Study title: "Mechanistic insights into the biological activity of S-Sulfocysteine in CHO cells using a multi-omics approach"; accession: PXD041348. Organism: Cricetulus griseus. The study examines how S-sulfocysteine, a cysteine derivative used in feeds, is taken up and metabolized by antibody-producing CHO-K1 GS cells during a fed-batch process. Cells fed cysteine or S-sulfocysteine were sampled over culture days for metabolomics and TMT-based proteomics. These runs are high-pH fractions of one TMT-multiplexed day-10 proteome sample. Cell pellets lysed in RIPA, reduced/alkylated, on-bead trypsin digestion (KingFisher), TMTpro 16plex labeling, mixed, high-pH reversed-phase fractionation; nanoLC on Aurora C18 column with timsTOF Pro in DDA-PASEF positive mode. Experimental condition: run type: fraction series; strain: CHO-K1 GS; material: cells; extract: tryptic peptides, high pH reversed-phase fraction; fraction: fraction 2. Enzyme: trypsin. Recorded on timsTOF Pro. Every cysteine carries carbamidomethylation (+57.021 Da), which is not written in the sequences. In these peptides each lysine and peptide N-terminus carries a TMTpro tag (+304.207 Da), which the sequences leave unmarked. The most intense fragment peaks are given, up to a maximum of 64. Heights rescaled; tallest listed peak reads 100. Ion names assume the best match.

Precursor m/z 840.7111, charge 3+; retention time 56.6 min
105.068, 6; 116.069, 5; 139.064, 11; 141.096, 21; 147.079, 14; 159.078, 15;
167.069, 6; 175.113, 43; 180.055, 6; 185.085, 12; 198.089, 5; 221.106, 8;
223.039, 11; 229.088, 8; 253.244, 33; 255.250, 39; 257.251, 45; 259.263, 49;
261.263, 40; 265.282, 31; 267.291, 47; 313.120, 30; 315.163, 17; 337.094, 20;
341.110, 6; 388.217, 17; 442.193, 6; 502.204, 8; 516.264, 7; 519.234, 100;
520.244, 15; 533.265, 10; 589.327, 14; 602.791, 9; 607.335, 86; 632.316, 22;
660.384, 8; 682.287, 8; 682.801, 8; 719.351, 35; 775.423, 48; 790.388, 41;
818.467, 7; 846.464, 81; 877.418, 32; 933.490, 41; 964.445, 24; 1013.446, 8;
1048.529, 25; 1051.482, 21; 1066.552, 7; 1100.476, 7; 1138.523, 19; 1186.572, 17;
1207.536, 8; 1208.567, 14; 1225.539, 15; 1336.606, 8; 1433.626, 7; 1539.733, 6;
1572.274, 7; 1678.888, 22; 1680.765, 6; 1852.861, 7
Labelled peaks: 519.234 (y4) | 632.316 (y5 +L) | 719.351 (y6 +S) | 790.388 (y7 +A) | 877.418 (y8 +S) | 964.445 (y9 +S) | 1051.482 (y10 +S) | 1138.523 (y11 +S) | 1225.539 (y12 +S) | 607.335 (b3 +SQS) | 775.423 (b5 +PA) | 846.464 (b6 +A) | 933.490 (b7 +S) | 1048.529 (b8 +D) | 1208.567 (b9 +C) | 502.204 (y4-17) | 1207.536 (y12-18) | 589.327 (b3-18) | 818.467 (a6) | 159.078 (internal-AS) | 442.193 (internal-PAASD)
Top candidate: SQSPAASDCSSSSSSASLPSCR 0.99
Modifications: only the fixed ones; Chemical formula: C91[13C]7H163N29[15N]2O42S2; Theoretical neutral mass: 2519.1189 Da; Neutral mass: 2519.111 Da